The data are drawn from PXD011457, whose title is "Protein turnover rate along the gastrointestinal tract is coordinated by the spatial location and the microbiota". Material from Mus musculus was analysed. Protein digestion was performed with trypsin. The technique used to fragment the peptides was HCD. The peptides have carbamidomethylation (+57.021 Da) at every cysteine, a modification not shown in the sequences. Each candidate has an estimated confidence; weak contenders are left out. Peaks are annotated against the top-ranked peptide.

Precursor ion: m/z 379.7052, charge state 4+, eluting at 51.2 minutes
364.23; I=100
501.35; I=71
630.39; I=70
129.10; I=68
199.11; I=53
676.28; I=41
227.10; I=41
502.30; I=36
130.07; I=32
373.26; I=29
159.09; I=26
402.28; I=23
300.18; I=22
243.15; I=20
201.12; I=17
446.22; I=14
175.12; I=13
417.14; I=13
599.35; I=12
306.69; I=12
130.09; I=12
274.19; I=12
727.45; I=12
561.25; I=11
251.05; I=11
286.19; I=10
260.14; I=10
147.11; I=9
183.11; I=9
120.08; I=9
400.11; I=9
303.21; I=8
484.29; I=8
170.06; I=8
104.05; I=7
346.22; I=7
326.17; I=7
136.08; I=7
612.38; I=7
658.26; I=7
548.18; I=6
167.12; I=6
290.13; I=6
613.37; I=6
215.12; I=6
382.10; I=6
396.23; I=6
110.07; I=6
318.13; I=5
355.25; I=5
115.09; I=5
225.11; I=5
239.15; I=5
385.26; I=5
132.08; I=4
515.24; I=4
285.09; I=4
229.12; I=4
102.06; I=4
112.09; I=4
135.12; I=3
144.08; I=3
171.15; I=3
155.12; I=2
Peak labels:
E immonium 102.06
M immonium 104.05
R-NH3 immonium 112.09
y1-H2O 129.10
y1-NH3 130.09
y1 147.11
W immonium 159.09
internal PE-CO 199.11
internal DL-CO 201.12
internal PE 227.10
internal DL 229.12
y6+++ 243.15
b2 260.14
y2-NH3 286.19
internal MW-CO 290.13
y2 303.21
y5-H2O++ 306.69
internal MW 318.13
internal DLP 326.17
internal VVR 355.25
y6++ 364.23
y3-NH3 385.26
y3 402.28
internal WDD 417.14
b3 446.22
internal EVVR 484.29
y4 501.35
internal MWDD 548.18
b4 561.25
y5-H2O 612.38
y5-NH3 613.37
y5 630.39
b5-H2O 658.26
b5 676.28
y6 727.45
Matches:
* KMWDDLPEVVRK, probability 99%
PTMs: none | Mass error: +0.1 ppm | Intensity explained: 72% | Bonds covered: 10 of 11 | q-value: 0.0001 | Taxon: Mus musculus | Order not fixed by the main ion series: K1-M2